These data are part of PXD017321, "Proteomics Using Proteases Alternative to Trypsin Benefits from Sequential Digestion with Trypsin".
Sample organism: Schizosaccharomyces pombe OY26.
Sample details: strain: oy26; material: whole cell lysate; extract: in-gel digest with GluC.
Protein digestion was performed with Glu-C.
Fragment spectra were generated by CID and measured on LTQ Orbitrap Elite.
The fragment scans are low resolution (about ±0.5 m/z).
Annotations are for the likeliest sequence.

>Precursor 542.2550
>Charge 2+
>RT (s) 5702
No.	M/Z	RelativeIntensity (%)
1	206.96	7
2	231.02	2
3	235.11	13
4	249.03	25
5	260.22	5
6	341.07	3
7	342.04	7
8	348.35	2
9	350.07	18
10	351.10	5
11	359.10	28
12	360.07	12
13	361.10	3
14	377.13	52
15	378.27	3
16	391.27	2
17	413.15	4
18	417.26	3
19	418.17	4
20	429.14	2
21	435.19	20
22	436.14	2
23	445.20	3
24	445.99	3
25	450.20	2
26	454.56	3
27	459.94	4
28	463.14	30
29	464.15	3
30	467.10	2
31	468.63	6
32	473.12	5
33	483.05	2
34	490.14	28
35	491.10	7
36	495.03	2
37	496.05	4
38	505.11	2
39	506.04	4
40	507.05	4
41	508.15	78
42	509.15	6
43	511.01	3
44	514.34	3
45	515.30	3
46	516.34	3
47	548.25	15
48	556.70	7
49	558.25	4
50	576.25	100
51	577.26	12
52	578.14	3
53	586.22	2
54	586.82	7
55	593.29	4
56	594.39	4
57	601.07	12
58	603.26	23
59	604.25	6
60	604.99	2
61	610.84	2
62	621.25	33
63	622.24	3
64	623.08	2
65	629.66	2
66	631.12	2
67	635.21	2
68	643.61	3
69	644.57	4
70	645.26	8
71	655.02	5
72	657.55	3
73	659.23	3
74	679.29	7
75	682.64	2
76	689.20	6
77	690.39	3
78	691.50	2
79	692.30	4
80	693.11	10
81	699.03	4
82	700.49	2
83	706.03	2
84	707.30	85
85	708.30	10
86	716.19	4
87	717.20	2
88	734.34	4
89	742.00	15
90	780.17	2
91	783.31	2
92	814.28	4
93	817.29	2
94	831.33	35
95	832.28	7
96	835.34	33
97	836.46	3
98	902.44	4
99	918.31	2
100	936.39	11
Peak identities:
576.25	b5
707.30	b6
508.15	y4
377.13	y3
835.34	b7
621.25	y5
463.14	b4
359.10	y3-H2O
490.14	y4-H2O
249.03	y2
603.26	y5-H2O
435.19	a4
350.07	b3
548.25	a5
235.11	b2
577.26	b5 iso1
936.39	b8
708.30	b6 iso1
206.96	a2
509.15	y4 iso1
351.10	b3 iso1
734.34	y6
558.25	b5-H2O
836.46	b7 iso1
445.20	b4-H2O
622.24	y5 iso1
464.15	b4 iso1
378.27	y3 iso1
817.29	b7-H2O
231.02	y2-H2O
First choice: YADILMQTE, almost certain, 99%
Modifications: none
Calculated monoisotopic mass: 1082.4954 Da
Error: +0.0 ppm
Share of listed intensity explained: 68%
Backbone bonds with an ion: 7 of 8
Protein match: Small ribosomal subunit protein uS5 (rps2, O74892)
Location: 242-250